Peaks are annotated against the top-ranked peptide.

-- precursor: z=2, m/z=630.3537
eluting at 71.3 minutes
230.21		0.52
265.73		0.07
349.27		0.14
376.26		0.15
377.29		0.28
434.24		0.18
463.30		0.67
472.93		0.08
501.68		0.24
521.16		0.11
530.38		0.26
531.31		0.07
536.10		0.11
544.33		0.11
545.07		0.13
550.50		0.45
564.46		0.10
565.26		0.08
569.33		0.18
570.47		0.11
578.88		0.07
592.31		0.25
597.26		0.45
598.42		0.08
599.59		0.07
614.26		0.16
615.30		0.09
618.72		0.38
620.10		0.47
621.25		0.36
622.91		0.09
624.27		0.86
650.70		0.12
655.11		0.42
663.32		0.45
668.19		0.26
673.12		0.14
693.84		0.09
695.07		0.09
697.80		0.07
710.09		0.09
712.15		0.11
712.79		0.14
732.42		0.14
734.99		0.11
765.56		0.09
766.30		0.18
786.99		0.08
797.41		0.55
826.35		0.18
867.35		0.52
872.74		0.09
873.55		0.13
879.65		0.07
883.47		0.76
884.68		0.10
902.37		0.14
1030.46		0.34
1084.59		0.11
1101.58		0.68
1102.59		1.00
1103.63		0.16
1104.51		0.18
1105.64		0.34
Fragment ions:
* 376.26 = y1 +K(+229.16)
* 463.30 = y2 +S
* 592.31 = y3 +E
* 663.32 = y4 +A
* 826.35 = y5 +Y
* 883.47 = y6 +G
* 377.29 = b1 +(+229.16)-F
* 434.24 = b2 +G
* 597.26 = b3 +Y
* 668.19 = b4 +A
* 797.41 = b5 +E
* 349.27 = a1
* 569.33 = a3
* 598.42 = b3 13C
ID: (+229.16)-FGYAESK(+229.16)
Confidence in the match: 0.99
Close rivals: nothing close
Mods: a TMT 6/10/11-plex tag on the N-terminus and a TMT 6/10/11-plex tag on K7
Error: -2.8 ppm
Intensity explained: 30%
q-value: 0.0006
Source protein: 77 kDa echinoderm microtubule-associated protein (PAPYR_3190, A0ABQ8UN04)
Neutral mass: 1258.693 Da

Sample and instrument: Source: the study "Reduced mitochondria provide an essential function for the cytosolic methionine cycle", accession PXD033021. Taxonomy: Paratrimastix pyriformis. Sample details: material: cells; tmt channels: differential centrifugation subcellular fractions (LOPIT). The digest was prepared with trypsin. Precursors were fragmented using CID; instrument: Orbitrap Fusion. Fragment tolerance: 0.5 m/z.